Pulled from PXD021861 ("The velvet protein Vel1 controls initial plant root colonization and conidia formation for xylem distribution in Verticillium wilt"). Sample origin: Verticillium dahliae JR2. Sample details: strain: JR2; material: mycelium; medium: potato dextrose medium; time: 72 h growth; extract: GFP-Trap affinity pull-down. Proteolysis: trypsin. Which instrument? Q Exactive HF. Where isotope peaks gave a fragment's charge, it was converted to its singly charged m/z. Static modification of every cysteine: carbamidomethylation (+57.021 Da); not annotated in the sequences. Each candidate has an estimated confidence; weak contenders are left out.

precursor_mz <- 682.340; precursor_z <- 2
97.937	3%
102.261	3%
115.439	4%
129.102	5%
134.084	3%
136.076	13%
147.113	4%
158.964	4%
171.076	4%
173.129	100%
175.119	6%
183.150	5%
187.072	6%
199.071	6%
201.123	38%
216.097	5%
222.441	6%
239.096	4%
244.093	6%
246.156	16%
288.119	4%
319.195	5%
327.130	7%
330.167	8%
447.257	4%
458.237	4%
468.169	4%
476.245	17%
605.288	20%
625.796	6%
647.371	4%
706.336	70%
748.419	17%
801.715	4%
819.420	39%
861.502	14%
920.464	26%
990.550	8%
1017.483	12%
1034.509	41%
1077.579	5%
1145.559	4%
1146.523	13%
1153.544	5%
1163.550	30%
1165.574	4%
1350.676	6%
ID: SLENTLTETEAR, 99%
Matched intensity: 73%
Bonds covered: 9 of 11
Order taken from the database: S1-L2, T9-E10
What each peak is:
97.937	3% = ?
102.261	3% = ?
115.439	4% = ?
129.102	5% = ?
134.084	3% = ?
136.076	13% = ?
147.113	4% = ?
158.964	4% = ?
171.076	4% = ?
173.129	100% = a2+
175.119	6% = y1+
183.150	5% = ?
187.072	6% = ?
199.071	6% = ?
201.123	38% = b2+
216.097	5% = internal-NT
222.441	6% = ?
239.096	4% = ?
244.093	6% = internal-EN
246.156	16% = y2+
288.119	4% = ?
319.195	5% = ?
327.130	7% = ?
330.167	8% = b3+
447.257	4% = ?
458.237	4% = y4-H2O+
468.169	4% = ?
476.245	17% = y4+
605.288	20% = y5+
625.796	6% = ?
647.371	4% = ?
706.336	70% = y6+
748.419	17% = ?
801.715	4% = ?
819.420	39% = y7+
861.502	14% = ?
920.464	26% = y8+
990.550	8% = ?
1017.483	12% = y9-NH3+
1034.509	41% = y9+
1077.579	5% = ?
1145.559	4% = ?
1146.523	13% = y10-NH3+
1153.544	5% = ?
1163.550	30% = y10+
1165.574	4% = ?
1350.676	6% = ?